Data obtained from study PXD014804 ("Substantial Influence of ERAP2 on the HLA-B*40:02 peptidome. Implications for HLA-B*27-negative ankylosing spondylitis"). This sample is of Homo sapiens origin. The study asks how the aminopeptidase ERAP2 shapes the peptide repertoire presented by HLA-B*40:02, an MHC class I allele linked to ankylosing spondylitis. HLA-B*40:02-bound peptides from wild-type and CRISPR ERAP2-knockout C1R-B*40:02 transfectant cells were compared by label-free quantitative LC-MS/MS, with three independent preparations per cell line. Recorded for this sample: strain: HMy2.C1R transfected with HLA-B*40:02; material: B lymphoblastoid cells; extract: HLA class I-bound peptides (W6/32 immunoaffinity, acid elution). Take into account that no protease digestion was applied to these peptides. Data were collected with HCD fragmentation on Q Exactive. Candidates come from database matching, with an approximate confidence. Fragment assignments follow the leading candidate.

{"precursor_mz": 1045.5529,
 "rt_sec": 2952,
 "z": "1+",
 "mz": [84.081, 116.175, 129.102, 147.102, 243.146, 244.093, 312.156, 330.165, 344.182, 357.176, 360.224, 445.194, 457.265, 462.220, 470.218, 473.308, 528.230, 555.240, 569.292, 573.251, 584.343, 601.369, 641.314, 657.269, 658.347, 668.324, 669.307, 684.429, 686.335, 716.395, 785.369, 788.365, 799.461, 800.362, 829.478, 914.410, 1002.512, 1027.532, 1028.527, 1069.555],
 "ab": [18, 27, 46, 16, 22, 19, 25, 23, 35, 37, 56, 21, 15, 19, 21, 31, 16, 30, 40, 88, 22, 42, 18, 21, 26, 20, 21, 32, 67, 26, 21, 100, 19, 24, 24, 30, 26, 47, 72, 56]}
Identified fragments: 360.22 y3 +NKV, 473.31 y4 +I, 601.37 y5 +Q, 716.40 y6 +D, 829.48 y7 +I, 330.17 b3 +SEI, 445.19 b4 +D, 573.25 b5 +Q, 686.34 b6 +I, 584.34 y5-NH3, 555.24 b5-H2O, 668.32 b6-H2O, 669.31 b6-NH3, 1027.53 precursor-H2O, 1028.53 precursor-NH3, 243.15 int. NK, 244.09 int. DQ, 357.18 int. IDQ, 84.08 imm K-NH3
Suggested sequence: SEIDQINKV
Confidence in the match: 99%
Modifications: none
Calculated mass: 1044.5451 Da
Precursor mass error: +0.5 ppm
Matched intensity: 52%
Bonds covered: 5 of 8
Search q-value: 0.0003
Observed mass: 1044.546 Da
Order taken from the database: S1-E2, N7-V9
Apparently also in the isolation window: KEPDVSEEL/1 at m/z 1045.50, with 569.29 b5, 785.37 b7, 788.37 y7, 914.41 b8